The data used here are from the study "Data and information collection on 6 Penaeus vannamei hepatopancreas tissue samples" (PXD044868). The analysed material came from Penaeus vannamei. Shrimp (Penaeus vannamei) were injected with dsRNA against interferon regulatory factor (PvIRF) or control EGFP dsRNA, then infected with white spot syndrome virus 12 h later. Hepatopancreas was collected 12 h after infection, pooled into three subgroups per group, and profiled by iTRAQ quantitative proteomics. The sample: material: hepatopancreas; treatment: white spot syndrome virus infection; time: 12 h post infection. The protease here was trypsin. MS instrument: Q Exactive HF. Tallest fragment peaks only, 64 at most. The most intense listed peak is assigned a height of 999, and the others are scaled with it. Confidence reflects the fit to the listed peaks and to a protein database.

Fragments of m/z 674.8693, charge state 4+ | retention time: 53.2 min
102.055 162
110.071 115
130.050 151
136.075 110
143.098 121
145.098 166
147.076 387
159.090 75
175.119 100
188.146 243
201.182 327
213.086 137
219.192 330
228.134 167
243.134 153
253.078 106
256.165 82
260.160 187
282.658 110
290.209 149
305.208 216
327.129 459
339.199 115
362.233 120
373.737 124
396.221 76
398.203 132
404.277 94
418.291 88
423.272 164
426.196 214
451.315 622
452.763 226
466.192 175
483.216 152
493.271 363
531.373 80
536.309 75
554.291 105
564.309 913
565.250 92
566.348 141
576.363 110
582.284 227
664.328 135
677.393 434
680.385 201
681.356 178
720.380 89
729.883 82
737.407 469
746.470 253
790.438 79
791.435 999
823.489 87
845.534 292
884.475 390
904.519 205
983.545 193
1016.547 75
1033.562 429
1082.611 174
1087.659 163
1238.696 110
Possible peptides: {"[iTRAQ8plex]-GMALNLEPDNVGVVVFGNDK[iTRAQ8plex]": 0.99}
Chemical formula: C105[13C]14H194N30[15N]2O36S | Theoretical neutral mass: 2695.4465 Da | Matched intensity: 57% | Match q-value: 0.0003 | Neutral mass: 2695.448 Da | Order not fixed by the main ion series: P8-V11, G12-V13
Labelled peaks:
102.055: Imm-E
213.086: int(PD)
228.134: int(LN)
243.134: int(LE)
256.165: int(VGV)
327.129: int(PDN)
362.233: b1
426.196: int(PDNV)
451.315: y1
483.216: int(PDNVG)
493.271: b2
536.309: a3
564.309: b3
566.348: y2
582.284: int(PDNVGV)
677.393: b4
680.385: y3
720.380: y4-NH3
737.407: y4
791.435: b5
884.475: y5
904.519: b6
983.545: y6
1033.562: b7
1082.611: y7
1238.696: y9